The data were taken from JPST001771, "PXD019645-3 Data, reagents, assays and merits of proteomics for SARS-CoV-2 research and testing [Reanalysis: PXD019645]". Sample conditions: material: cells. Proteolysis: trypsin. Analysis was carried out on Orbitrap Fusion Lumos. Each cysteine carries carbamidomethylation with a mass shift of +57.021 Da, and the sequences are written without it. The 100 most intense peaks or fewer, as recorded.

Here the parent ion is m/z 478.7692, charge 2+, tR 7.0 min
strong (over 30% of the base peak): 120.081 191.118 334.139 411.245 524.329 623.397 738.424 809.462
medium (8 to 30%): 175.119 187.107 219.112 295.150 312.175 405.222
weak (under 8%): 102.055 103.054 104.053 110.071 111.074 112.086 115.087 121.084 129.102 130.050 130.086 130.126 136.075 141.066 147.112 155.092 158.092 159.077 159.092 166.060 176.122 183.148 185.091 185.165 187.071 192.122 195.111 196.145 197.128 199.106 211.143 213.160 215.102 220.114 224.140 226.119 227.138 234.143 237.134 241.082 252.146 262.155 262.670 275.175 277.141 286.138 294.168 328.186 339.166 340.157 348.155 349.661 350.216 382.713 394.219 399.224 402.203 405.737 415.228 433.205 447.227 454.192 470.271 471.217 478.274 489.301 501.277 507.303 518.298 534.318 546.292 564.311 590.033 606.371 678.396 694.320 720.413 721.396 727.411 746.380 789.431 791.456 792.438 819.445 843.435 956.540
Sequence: FADVLVHR (almost certain)
Precursor error: -0.1 ppm
Explained intensity: 88%
Bonds covered: 7 of 7
Precursor neutral mass: 955.524 Da
Ion assignments:
  110.071 immonium H
  111.074 immonium H isotope
  112.086 immonium R-17
  120.081 immonium F
  121.084 immonium F isotope
  158.092 y1-17
  159.077 internal-AD-28
  175.119 y1
  176.122 y1 isotope
  185.165 internal-VL-28
  187.071 internal-AD
  187.107 internal-DV-28
  191.118 a2
  192.122 a2 isotope
  213.160 internal-VL
  215.102 internal-DV
  219.112 b2
  220.114 b2 isotope
  237.134 internal-VH
  262.670 y4^2+
  286.138 internal-ADV
  294.168 y2-18
  295.150 y2-17
  312.175 y2
  328.186 internal-DVL
  334.139 b3
  350.216 internal-LVH
  394.219 y3-17
  399.224 internal-ADVL
  411.245 y3
  433.205 b4
  507.303 y4-17
  518.298 a5
  524.329 y4
  546.292 b5
  606.371 y5-17
  623.397 y5
  720.413 y6-18
  721.396 y6-17
  738.424 y6
  791.456 y7-18
  792.438 y7-17
  809.462 y7